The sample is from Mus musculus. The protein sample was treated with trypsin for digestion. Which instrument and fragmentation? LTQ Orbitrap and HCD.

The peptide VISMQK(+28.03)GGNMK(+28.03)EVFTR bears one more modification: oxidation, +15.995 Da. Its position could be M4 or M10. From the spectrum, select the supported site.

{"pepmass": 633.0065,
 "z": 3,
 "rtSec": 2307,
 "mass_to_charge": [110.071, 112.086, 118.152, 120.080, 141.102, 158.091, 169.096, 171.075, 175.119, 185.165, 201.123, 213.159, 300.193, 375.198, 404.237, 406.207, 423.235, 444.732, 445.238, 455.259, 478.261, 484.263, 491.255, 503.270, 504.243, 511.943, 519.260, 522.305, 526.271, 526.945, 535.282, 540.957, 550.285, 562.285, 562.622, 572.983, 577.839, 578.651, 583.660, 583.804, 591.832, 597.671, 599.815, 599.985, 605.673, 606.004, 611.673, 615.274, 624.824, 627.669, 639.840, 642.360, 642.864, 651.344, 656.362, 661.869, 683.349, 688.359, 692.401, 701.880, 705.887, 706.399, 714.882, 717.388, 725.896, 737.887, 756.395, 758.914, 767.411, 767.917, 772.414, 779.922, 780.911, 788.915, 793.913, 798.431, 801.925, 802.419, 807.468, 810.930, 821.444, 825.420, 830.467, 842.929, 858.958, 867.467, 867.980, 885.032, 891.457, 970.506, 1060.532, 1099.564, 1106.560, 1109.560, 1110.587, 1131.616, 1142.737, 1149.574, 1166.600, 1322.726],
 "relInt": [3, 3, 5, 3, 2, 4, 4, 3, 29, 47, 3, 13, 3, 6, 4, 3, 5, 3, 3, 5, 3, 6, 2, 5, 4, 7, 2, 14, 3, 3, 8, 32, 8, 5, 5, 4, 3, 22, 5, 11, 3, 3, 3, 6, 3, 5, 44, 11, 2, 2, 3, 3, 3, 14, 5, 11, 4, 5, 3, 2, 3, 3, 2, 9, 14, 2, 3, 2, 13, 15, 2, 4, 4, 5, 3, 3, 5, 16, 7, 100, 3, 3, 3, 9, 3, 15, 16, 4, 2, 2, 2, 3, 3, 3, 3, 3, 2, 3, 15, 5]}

Fits M4, not M10: y11^2+ at 661.869, y12^2+ at 725.896 and y10 at 1166.600. The site is M4: VISM(+15.99)QK(+28.03)GGNMK(+28.03)EVFTR.

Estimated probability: 90%
Fragment assignments: R-NH3 immonium (112.09) | F immonium (120.08) | y1-NH3 (158.09) | y1 (175.12) | a2 (185.17) | b2 (213.16) | b3 (300.19) | y6^2+ (404.24) | y3-NH3 (406.21) | y3 (423.24) | int. SM(+15.99)QK(+28.03) (519.26) | y4 (522.31) | y14^3+ (562.29) | y14^3+ isotope (562.62) | y10^2+ (583.80) | y15^3+ (599.99) | prec-CH4SO^3+ (611.67) | y5 (651.34) | y11^2+ (661.87) | b12^2+ (688.36) | y12-NH3^2+ (717.39) | y12^2+ (725.90) | b13^2+ (737.89) | b14-H2O^2+ (802.42) | y6 (807.47) | y14-CH4SO^2+ (810.93) | y14^2+ (842.93) | y9 (1109.56) | y10-NH3 (1149.57) | y10 (1166.60) | y11 (1322.73)